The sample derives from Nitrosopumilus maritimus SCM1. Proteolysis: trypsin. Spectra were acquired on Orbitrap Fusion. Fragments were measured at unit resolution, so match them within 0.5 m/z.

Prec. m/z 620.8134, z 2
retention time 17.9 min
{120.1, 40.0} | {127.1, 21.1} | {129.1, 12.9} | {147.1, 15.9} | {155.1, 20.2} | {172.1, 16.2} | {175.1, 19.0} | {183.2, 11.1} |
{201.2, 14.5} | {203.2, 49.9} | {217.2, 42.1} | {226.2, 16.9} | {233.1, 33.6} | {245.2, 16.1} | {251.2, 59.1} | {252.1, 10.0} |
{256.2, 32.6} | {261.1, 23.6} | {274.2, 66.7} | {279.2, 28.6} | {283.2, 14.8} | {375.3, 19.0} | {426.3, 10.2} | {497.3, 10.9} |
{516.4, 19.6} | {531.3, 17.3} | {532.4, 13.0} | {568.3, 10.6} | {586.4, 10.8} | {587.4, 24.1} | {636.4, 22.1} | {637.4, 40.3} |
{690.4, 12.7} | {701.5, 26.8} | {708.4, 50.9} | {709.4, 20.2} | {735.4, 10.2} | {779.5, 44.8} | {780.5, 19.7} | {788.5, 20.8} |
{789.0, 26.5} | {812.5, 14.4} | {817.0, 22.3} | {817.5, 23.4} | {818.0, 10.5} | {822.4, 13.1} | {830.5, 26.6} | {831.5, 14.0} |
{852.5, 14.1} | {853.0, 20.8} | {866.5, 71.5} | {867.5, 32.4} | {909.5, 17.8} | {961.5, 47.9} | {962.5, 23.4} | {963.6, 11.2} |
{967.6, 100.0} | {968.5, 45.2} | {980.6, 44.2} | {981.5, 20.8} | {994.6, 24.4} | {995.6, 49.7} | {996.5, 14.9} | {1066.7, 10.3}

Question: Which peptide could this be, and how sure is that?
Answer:
  SSVTSAAFTDVR (confidence 0.99)

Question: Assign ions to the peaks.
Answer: F immonium (120.1), a2+ (147.1), b2+ or y1+ (175.1), b3-H2O+ or y2-H2O+ (256.2), y2+ or b3+ (274.2), b4+ (375.3), b7-H2O+ (586.4), y5+ (637.4), y6-H2O+ (690.4), y6+ (708.4), y6+ isotope (709.4), y7+ (779.5), y7+ isotope (780.5), b9+ (852.5), y8+ (866.5), y8+ isotope (867.5), y9+ (967.6), y9+ isotope (968.5)

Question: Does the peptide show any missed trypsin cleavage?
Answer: No missed cleavages.

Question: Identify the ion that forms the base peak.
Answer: That peak, m/z 967.6, is y9+: the last 9 residues (TSAAFTDVR), charge 1+.

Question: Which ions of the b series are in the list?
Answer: b4 and b9.